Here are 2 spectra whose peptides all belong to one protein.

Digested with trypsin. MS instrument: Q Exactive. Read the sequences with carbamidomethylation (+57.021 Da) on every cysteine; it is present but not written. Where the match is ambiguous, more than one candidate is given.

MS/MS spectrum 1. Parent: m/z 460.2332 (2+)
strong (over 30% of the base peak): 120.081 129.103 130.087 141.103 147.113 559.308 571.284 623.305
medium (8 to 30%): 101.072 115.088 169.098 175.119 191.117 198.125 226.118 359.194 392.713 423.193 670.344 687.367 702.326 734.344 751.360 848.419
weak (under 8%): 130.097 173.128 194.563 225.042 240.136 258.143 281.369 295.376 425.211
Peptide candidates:
1) APQSIM[+15.9949]EK: near certain, 99%
Interpreted peaks:
129.10 y1-H2O
147.11 y1
559.31 y5-CH4SO
141.10 a2
623.31 y5
130.09 y1-NH3
848.42 y7
423.19 y3
751.36 y6
687.37 y6-CH4SO
359.19 y3-CH4SO
734.34 y6-NH3
169.10 b2
101.07 imm. Q
258.14 y2-H2O

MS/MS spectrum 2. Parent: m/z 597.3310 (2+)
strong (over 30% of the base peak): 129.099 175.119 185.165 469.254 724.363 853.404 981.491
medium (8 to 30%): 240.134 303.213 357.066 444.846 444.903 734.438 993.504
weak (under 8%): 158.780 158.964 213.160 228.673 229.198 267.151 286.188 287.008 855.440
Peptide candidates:
1) LVKEYEEKR: near certain, 99%
Interpreted peaks:
724.36 y5
853.40 y6
981.49 y7
185.17 a2
175.12 y1
303.21 y2
213.16 b2
286.19 y2-NH3

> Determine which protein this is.
Elongation factor G (fusA, A0A0B7GY56, Treponema phagedenis).

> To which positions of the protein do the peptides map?
APQSIMEK (674-681), LVKEYEEKR (682-690).

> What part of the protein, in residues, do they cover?
Coverage 2% (17/695 residues).